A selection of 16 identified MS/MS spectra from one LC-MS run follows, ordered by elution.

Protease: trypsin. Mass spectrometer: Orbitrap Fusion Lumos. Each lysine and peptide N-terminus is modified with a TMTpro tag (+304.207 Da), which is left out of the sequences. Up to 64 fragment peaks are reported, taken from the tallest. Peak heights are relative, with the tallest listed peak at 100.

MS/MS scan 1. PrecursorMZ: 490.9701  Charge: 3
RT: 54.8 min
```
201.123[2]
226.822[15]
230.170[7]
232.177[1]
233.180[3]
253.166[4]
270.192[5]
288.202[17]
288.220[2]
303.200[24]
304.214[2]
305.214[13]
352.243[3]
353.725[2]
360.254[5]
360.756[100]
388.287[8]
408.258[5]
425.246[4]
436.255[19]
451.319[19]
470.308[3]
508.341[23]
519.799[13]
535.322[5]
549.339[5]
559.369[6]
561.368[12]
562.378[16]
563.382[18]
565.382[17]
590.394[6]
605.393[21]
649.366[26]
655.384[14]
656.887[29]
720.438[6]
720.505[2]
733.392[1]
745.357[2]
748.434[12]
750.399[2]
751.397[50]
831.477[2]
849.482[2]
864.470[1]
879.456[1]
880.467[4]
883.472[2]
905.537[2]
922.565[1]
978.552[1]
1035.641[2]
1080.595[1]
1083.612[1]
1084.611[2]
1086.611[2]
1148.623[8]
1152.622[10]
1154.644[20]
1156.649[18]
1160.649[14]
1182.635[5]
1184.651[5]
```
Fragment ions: 304.214 (y2++) | 305.214 (cleaved tag) | 352.243 (y3-NH3++) | 360.756 (y3++) | 408.258 (a1) | 436.255 (b1) | 451.319 (y1) | 549.339 (b2) | 590.394 (y2-NH3) | 720.505 (y3) | 733.392 (b4-H2O) | 751.397 (b4) | 905.537 (y5-NH3) | 922.565 (y5) | 1035.641 (y6)
Top candidate: MISDIRK (95%)
Matched intensity: 36% | Cleavages seen: 5 of 6

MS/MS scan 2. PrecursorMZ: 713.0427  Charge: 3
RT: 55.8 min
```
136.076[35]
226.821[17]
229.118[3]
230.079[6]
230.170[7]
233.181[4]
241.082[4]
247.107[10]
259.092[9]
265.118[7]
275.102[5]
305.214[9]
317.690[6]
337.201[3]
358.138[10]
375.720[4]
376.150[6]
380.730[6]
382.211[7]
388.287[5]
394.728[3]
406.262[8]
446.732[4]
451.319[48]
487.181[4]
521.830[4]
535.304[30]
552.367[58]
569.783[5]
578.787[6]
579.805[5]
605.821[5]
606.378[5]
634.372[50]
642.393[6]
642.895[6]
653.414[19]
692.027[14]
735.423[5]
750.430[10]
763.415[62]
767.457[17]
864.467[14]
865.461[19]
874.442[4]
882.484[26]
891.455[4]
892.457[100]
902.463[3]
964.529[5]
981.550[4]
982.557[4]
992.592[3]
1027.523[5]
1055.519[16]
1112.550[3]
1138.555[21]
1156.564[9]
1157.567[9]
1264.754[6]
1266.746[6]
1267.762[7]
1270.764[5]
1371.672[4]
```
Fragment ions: 136.076 (imm(Y)) | 229.118 (int EV) | 230.079 (int DN) | 241.082 (int EE-H2O) | 247.107 (int YT-H2O) | 259.092 (int EE) | 265.118 (int YT) | 305.214 (cleaved tag) | 375.720 (y4-NH3++) | 406.262 (b1) | 451.319 (y1) | 535.304 (b2) | 552.367 (y2) | 606.378 (a3) | 634.372 (b3) | 653.414 (y3) | 735.423 (a4) | 750.430 (y4-NH3) | 763.415 (b4) | 767.457 (y4) | 864.467 (y5-H2O) | 865.461 (y5-NH3) | 874.442 (b5-H2O) | 882.484 (y5) | 892.457 (b5) | 964.529 (y6-NH3) | 981.550 (y6) | 982.557 (y6 iso1) | 1027.523 (a6) | 1055.519 (b6) | 1138.555 (b7-H2O) | 1156.564 (b7) | 1157.567 (b7 iso1)
Top candidate: TEVEEYTVDNTTK (99%)
Matched intensity: 78% | Cleavages seen: 12 of 12

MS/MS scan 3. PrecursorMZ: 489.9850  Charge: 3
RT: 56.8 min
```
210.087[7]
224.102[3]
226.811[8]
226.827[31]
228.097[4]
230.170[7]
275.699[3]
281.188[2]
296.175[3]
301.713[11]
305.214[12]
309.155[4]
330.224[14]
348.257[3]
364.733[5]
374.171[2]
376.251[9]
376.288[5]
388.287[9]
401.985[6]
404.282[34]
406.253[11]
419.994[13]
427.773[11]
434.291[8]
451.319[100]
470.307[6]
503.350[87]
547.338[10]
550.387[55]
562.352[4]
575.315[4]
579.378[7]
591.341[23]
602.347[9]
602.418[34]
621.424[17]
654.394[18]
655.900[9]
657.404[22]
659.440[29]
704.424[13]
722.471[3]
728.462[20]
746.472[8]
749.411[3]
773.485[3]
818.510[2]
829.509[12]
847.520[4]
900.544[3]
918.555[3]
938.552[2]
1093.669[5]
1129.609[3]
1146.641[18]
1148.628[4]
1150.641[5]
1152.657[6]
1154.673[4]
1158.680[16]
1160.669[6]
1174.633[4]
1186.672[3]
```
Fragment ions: 275.699 (y2++) | 305.214 (cleaved tag) | 376.288 (a1) | 404.282 (b1) | 434.291 (y1-NH3) | 451.319 (y1) | 503.350 (b2) | 550.387 (y2) | 602.418 (b3) | 621.424 (y3) | 659.440 (b4) | 722.471 (y4) | 728.462 (b5-H2O) | 746.472 (b5) | 829.509 (b6-H2O) | 847.520 (b6) | 900.544 (b7-H2O) | 918.555 (b7)
Top candidate: VVVGSTAVK (99%)
Matched intensity: 54% | Cleavages seen: 8 of 8

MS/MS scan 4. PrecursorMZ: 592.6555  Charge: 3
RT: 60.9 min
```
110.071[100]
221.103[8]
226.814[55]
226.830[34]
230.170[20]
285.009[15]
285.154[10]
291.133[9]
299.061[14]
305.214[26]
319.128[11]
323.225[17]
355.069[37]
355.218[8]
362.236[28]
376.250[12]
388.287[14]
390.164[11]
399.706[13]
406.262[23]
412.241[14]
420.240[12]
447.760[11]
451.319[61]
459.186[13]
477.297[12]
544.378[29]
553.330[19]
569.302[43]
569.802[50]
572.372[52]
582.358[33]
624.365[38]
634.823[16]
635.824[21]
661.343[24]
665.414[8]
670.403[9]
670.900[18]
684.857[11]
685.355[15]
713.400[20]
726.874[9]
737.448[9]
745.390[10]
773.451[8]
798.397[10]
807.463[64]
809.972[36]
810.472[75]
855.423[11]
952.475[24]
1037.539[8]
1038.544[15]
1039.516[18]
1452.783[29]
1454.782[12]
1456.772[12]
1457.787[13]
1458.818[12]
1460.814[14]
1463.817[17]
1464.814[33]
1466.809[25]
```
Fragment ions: 110.071 (imm(H)) | 305.214 (cleaved tag) | 399.706 (y6++) | 406.262 (b1) | 553.330 (b2) | 624.365 (b3) | 661.343 (y5) | 737.448 (b4) | 798.397 (y6) | 855.423 (y7) | 952.475 (y8) | 1039.516 (y9)
Top candidate: TFAISPGHMNQLR (99%)
Matched intensity: 22% | Cleavages seen: 8 of 12

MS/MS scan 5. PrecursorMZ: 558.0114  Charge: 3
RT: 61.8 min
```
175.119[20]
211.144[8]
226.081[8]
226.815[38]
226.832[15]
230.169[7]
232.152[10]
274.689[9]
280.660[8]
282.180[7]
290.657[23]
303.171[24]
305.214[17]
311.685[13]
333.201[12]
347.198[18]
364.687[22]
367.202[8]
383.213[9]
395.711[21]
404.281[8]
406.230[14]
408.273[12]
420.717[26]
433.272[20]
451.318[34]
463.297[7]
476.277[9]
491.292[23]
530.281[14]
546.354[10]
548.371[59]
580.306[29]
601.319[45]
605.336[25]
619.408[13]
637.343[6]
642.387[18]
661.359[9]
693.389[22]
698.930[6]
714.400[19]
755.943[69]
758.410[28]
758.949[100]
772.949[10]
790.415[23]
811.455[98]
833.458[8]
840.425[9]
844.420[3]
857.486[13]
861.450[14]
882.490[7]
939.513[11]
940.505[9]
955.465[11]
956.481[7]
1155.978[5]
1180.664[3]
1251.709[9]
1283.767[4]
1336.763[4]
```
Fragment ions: 175.119 (y1) | 305.214 (cleaved tag) | 404.281 (b1) | 408.273 (b5++) | 476.277 (y4) | 546.354 (b3) | 642.387 (b11++) | 661.359 (y7) | 698.930 (b12++) | 758.410 (y8) | 857.486 (y9) | 1180.664 (y12-NH3) | 1251.709 (y13-NH3) | 1283.767 (b11)
Top candidate: VAALRVPGGASLTR (90%)
Matched intensity: 14% | Cleavages seen: 9 of 13
Another precursor seems to contribute: WNQGAPLAFHAR (3+, m/z 557.97): 383.213 (y3) | 530.281 (y4) | 601.319 (y5) | 605.336 (b2) | 714.400 (y6) | 790.415 (b4) | 811.455 (y7) | 861.450 (b5) | 882.490 (y8) | 939.513 (y9)

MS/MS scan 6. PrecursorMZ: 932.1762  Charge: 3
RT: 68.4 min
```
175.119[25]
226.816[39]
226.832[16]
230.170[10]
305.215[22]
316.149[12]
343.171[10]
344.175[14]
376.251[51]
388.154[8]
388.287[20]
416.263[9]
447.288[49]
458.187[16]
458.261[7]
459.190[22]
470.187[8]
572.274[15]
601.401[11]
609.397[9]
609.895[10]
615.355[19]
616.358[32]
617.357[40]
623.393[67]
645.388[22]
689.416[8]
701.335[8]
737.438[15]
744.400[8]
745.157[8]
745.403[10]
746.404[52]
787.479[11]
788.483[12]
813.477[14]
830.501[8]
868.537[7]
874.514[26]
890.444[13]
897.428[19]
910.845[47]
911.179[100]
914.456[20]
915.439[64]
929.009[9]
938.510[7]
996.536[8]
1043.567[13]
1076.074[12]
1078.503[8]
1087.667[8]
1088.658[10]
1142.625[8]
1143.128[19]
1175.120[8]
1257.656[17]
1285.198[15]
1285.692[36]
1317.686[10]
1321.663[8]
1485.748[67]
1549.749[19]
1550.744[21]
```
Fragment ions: 175.119 (y1) | 305.215 (cleaved tag) | 376.251 (b1) | 416.263 (y4) | 447.288 (b2) | 601.401 (int PAK) | 623.393 (b7++) | 645.388 (b4) | 737.438 (b9++) | 813.477 (b6) | 874.514 (y8-CH4SO) | 910.845 (p-CH4SO+++) | 911.179 (p-CH4SO+++ iso1) | 929.009 (b13++) | 938.510 (y8) | 1257.656 (y12-CH4SO) | 1321.663 (y12) | 1485.748 (y14-CH4SO) | 1549.749 (y14) | 1550.744 (y14 iso1)
Top candidate: AAPTPAKPMGPNDYM[+15.9949]VIGLAR (90%)
Matched intensity: 46% | Cleavages seen: 9 of 20

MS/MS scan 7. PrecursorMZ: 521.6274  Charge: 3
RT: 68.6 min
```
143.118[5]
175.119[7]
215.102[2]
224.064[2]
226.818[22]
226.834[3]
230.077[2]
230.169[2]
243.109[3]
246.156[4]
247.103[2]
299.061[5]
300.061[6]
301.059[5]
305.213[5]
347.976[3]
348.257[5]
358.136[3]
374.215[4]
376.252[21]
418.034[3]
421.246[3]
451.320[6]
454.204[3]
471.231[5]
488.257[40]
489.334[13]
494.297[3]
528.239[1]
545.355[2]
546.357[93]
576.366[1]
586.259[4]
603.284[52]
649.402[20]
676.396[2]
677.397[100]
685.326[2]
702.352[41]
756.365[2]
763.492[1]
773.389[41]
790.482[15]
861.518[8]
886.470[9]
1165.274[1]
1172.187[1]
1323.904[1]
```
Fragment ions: 175.119 (y1) | 215.102 (int VD) | 230.077 (int DN) | 243.109 (int NQ) | 246.156 (y2) | 305.213 (cleaved tag) | 348.257 (a1) | 358.136 (int DNQ) | 374.215 (y3) | 376.252 (b1) | 471.231 (y4-NH3) | 488.257 (y4) | 489.334 (b2) | 546.357 (b3) | 586.259 (y5-NH3) | 603.284 (y5) | 649.402 (a4) | 677.397 (b4) | 685.326 (y6-NH3) | 702.352 (y6) | 756.365 (y7-NH3) | 773.389 (y7) | 790.482 (b5) | 861.518 (b6) | 886.470 (y8)
Top candidate: ALGMLAVDNQAR (99%)
Matched intensity: 86% | Cleavages seen: 11 of 11

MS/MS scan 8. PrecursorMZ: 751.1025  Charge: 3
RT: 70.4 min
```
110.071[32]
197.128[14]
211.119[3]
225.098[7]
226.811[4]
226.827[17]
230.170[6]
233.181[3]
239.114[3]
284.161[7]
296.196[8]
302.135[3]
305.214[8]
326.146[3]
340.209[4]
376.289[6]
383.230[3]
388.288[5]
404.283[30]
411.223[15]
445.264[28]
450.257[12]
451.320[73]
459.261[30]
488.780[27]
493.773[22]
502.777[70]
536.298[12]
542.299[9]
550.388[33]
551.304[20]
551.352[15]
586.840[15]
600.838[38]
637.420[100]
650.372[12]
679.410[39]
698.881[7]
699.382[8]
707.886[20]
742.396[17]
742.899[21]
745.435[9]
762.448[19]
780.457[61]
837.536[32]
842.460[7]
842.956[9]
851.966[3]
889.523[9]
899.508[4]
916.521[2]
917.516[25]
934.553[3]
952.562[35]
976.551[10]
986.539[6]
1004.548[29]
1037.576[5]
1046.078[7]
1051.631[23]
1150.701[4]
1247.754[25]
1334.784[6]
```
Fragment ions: 110.071 (imm(H)) | 197.128 (int PV) | 211.119 (int TH-CO) | 225.098 (int HS) | 239.114 (int TH) | 284.161 (int SPV) | 296.196 (int PVV) | 302.135 (int VDS) | 305.214 (cleaved tag) | 326.146 (int THS) | 376.289 (a1) | 383.230 (int SPVV) | 404.283 (b1) | 411.223 (int PVVD) | 450.257 (b5-H2O++) | 451.320 (y1) | 459.261 (b5++) | 493.773 (b6-H2O++) | 502.777 (b6++) | 542.299 (b7-H2O++) | 550.388 (y2) | 551.304 (b7++) | 551.352 (b2) | 600.838 (b8++) | 637.420 (y3) | 650.372 (b9++) | 679.410 (b3) | 698.881 (b10-H2O++) | 699.382 (b10-H2O++ iso1) | 707.886 (b10++) | 742.396 (b11-H2O++) | 742.899 (b11-H2O++ iso1) | 762.448 (b4-H2O) | 780.457 (b4) | 837.536 (y5) | 842.460 (b13-H2O++) | 842.956 (b13-H2O++ iso1) | 889.523 (a5) | 899.508 (b5-H2O) | 917.516 (b5) | 934.553 (y6-H2O) | 952.562 (y6) | 976.551 (a6) | 986.539 (b6-H2O) | 1004.548 (b6) | 1051.631 (y7) | 1150.701 (y8) | 1247.754 (y9) | 1334.784 (y10)
Top candidate: VFQTHSPVVDSISVK (99%)
Matched intensity: 87% | Cleavages seen: 13 of 14

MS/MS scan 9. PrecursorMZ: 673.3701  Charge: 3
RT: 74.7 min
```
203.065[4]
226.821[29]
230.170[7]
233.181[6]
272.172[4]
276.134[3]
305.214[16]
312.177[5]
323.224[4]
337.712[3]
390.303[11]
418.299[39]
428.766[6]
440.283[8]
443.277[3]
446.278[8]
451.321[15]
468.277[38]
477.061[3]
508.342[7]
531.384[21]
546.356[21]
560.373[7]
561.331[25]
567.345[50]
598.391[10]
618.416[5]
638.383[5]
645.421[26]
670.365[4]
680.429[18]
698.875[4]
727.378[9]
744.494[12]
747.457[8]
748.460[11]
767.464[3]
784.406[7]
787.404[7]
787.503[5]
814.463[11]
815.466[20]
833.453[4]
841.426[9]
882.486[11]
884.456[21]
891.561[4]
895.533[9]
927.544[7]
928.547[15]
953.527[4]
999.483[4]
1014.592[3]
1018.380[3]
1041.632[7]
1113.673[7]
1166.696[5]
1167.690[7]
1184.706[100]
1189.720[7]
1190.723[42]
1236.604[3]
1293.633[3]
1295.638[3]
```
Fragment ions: 272.172 (y2) | 305.214 (cleaved tag) | 390.303 (a1) | 418.299 (b1) | 546.356 (b2) | 645.421 (b3) | 744.494 (b4) | 787.404 (y7) | 884.456 (y8) | 891.561 (b5) | 999.483 (y9)
Top candidate: IQVVFQDPNSSLNPR (99%)
Matched intensity: 21% | Cleavages seen: 9 of 14

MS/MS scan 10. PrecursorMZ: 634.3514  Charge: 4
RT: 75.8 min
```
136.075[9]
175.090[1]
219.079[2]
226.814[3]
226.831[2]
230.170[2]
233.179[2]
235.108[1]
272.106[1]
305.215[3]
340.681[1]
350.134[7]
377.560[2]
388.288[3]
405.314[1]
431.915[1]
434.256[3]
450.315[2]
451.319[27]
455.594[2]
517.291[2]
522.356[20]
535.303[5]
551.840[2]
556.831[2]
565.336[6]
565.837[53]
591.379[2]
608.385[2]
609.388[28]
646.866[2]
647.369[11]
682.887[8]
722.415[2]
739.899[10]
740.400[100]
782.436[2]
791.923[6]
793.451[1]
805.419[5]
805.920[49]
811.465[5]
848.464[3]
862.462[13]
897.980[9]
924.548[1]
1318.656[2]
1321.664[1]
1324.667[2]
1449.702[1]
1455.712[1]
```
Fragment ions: 136.075 (imm(Y)) | 219.079 (int MS) | 235.108 (int YA) | 305.215 (cleaved tag) | 350.134 (int YAD) | 434.256 (b1) | 451.319 (y1) | 517.291 (b2-H2O) | 522.356 (y2) | 535.303 (b2) | 556.831 (b4-H2O++) | 565.837 (b4++) | 591.379 (y3-H2O) | 609.388 (y3) | 647.369 (b5++) | 682.887 (b6++) | 722.415 (y4-H2O) | 740.400 (b7++) | 782.436 (int KYAD) | 793.451 (y5-H2O) | 805.920 (b8++) | 811.465 (y5) | 862.462 (b9++) | 897.980 (b10++) | 924.548 (y6)
Top candidate: ETYKYADMLAMSAK (99%)
Matched intensity: 84% | Cleavages seen: 12 of 13

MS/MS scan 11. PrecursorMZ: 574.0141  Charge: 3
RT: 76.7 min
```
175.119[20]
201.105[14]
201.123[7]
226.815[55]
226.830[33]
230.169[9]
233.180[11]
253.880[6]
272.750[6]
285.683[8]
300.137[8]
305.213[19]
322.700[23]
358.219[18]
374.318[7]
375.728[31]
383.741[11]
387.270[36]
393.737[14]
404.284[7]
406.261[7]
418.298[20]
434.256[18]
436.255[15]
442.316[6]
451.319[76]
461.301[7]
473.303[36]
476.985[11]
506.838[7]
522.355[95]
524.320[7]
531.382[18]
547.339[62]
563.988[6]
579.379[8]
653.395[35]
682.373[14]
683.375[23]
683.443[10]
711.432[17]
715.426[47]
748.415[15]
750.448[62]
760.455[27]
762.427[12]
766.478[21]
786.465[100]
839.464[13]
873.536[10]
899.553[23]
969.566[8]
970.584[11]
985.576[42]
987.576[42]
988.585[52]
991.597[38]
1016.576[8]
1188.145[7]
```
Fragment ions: 300.137 (int APM) | 305.213 (cleaved tag) | 375.728 (y4++) | 406.261 (a1) | 434.256 (b1) | 451.319 (y1) | 522.355 (y2) | 547.339 (b2) | 653.395 (y3) | 715.426 (b4) | 750.448 (y4) | 786.465 (b5) | 899.553 (b6) | 970.584 (b7) | 988.585 (y7-NH3)
Top candidate: ELPAALAPMAK (99%)
Matched intensity: 47% | Cleavages seen: 9 of 10

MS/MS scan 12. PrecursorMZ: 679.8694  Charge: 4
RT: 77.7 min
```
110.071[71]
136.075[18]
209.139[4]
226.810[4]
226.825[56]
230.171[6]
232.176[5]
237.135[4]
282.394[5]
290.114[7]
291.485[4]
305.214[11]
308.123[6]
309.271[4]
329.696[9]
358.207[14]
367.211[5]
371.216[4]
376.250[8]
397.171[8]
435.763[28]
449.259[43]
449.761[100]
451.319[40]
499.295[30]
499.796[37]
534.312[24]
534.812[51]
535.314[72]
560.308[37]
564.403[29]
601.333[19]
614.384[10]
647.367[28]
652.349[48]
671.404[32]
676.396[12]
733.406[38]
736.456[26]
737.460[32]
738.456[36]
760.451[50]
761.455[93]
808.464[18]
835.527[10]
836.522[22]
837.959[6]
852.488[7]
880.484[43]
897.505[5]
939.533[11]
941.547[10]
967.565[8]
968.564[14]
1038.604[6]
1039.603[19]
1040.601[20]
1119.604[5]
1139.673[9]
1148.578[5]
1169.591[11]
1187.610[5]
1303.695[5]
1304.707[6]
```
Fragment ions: 110.071 (imm(H)) | 136.075 (imm(Y)) | 290.114 (int YGS-H2O) | 305.214 (cleaved tag) | 308.123 (int YGS) | 376.250 (b1) | 397.171 (int PSPD) | 451.319 (y1) | 560.308 (y7++) | 614.384 (y2) | 652.349 (y9++) | 671.404 (y3) | 676.396 (b4) | 808.464 (y4) | 852.488 (a6) | 880.484 (b6) | 1119.604 (y7) | 1169.591 (b9-H2O) | 1187.610 (b9) | 1303.695 (y9) | 1304.707 (y9 iso1)
Top candidate: AQATGFYGSLLPSPDVHGYK (99%)
Matched intensity: 29% | Cleavages seen: 10 of 19
Another precursor seems to contribute: LDNLHVAMVGDLK (3+, m/z 678.40): 564.403 (y2) | 647.367 (b3) | 736.456 (y4) | 760.451 (b4) | 897.505 (b5)

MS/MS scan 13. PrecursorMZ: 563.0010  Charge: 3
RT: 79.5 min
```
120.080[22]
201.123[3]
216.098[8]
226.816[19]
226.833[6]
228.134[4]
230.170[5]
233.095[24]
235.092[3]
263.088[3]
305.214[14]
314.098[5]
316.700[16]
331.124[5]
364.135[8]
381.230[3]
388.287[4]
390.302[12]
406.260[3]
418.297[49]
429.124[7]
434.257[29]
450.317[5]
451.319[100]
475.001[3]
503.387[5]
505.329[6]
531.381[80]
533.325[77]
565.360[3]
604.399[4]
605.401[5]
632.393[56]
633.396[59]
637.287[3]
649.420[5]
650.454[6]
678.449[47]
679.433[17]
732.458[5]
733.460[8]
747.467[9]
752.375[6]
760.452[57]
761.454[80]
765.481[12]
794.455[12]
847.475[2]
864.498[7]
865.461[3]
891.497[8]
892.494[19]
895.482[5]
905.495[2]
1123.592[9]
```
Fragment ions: 120.080 (imm(F)) | 305.214 (cleaved tag) | 331.124 (int SQD) | 390.302 (a1) | 418.297 (b1) | 451.319 (y1) | 503.387 (a2) | 531.381 (b2) | 650.454 (a3) | 678.449 (b3) | 679.433 (y3) | 747.467 (b4-H2O) | 765.481 (b4) | 794.455 (y4) | 905.495 (y5-NH3) | 1123.592 (b7)
Top candidate: LLFSQDDIK (99%)
Matched intensity: 41% | Cleavages seen: 8 of 8

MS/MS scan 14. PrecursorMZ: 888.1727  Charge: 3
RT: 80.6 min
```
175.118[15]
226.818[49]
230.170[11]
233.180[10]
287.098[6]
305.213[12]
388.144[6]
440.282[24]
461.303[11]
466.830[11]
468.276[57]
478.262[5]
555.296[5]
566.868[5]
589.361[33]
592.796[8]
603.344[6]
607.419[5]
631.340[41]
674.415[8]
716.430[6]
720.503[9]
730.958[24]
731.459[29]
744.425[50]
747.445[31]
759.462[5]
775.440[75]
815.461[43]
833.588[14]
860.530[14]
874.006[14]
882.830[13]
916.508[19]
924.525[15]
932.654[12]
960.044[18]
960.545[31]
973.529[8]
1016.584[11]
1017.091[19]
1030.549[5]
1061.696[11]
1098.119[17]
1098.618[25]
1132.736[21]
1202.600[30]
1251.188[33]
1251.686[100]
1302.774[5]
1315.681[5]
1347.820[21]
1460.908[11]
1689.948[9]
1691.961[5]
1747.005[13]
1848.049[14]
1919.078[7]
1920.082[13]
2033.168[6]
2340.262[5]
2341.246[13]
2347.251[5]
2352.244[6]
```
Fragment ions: 175.118 (y1) | 287.098 (int GGGD) | 305.213 (cleaved tag) | 440.282 (a1) | 466.830 (y5++) | 468.276 (b1) | 566.868 (y7++) | 603.344 (a2) | 607.419 (y2) | 631.340 (b2) | 674.415 (y9++) | 716.430 (a3) | 720.503 (y3) | 730.958 (y10++) | 731.459 (y10++ iso1) | 744.425 (b3) | 815.461 (b4) | 833.588 (y4) | 874.006 (y14++) | 916.508 (b5) | 924.525 (y15++) | 932.654 (y5) | 960.044 (y16++) | 960.545 (y16++ iso1) | 973.529 (b6) | 1016.584 (y17++) | 1017.091 (y17++ iso1) | 1030.549 (b7) | 1061.696 (y6) | 1098.119 (y18++) | 1098.618 (y18++ iso1) | 1132.736 (y7) | 1202.600 (b9) | 1315.681 (b10) | 1347.820 (y9) | 1460.908 (y10) | 1747.005 (y14) | 1848.049 (y15) | 1919.078 (y16) | 1920.082 (y16 iso1)
Top candidate: YYLATGGGDISQAEVLLKR (99%)
Matched intensity: 61% | Cleavages seen: 16 of 18

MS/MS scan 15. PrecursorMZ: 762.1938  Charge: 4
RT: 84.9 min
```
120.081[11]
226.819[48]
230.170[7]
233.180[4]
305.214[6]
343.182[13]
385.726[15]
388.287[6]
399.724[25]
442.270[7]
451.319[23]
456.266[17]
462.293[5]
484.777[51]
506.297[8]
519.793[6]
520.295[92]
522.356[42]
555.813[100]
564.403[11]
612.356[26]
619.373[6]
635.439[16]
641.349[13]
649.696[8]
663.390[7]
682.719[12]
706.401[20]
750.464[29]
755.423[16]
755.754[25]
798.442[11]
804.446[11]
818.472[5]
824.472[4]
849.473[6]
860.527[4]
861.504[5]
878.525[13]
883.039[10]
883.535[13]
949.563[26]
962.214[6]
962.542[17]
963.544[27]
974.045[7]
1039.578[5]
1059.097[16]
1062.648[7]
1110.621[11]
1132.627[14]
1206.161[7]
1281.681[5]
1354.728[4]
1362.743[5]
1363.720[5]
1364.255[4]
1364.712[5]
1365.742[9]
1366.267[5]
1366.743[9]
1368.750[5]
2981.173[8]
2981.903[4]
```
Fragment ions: 120.081 (imm(F)) | 305.214 (cleaved tag) | 451.319 (y1) | 462.293 (b3++) | 522.356 (y2) | 635.439 (y3) | 641.349 (b6++) | 649.696 (b12+++) | 682.719 (b13+++) | 706.401 (b14+++) | 755.423 (b15+++) | 755.754 (b15+++ iso1) | 804.446 (b16+++) | 883.039 (y13++) | 883.535 (y13++ iso1) | 974.045 (b12++) | 1059.097 (b14++) | 1132.627 (b15++) | 1206.161 (b16++) | 1281.681 (b6)
Top candidate: KADENDIRLPGEVAFFIAK (99%)
Matched intensity: 29% | Cleavages seen: 9 of 18
Another precursor seems to contribute: HDAGLLGAALLAQGEKL (3+, m/z 762.45): 564.403 (y2) | 750.464 (y4) | 798.442 (b5) | 878.525 (y5) | 949.563 (y6) | 1039.578 (b8) | 1062.648 (y7) | 1110.621 (b9)

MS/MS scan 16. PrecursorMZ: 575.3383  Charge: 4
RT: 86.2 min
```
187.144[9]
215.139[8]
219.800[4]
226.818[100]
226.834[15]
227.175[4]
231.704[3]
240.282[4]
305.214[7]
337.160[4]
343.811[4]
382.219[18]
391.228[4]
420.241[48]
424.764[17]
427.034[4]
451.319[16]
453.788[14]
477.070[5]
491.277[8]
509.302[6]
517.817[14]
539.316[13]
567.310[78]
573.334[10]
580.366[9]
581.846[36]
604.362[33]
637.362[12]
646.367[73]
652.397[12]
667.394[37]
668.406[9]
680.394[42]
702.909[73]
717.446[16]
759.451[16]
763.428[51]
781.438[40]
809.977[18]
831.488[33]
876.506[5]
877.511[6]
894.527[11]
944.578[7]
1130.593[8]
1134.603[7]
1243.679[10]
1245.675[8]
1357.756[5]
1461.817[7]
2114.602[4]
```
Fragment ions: 187.144 (int LT-CO) | 215.139 (int LT) | 227.175 (int LL) | 305.214 (cleaved tag) | 420.241 (b1) | 453.788 (y5++) | 509.302 (y6-NH3++) | 517.817 (y6++) | 539.316 (a2) | 567.310 (b2) | 573.334 (y7-NH3++) | 581.846 (y7++) | 637.362 (y8-H2O++) | 646.367 (y8++) | 652.397 (a3) | 680.394 (b3) | 702.909 (y9++) | 759.451 (y10++) | 763.428 (b4-H2O) | 781.438 (b4) | 809.977 (y11++) | 876.506 (b5-H2O) | 877.511 (b5-H2O iso1) | 894.527 (b5)
Top candidate: DFLTLLEQQGELKR (99%)
Matched intensity: 60% | Cleavages seen: 9 of 13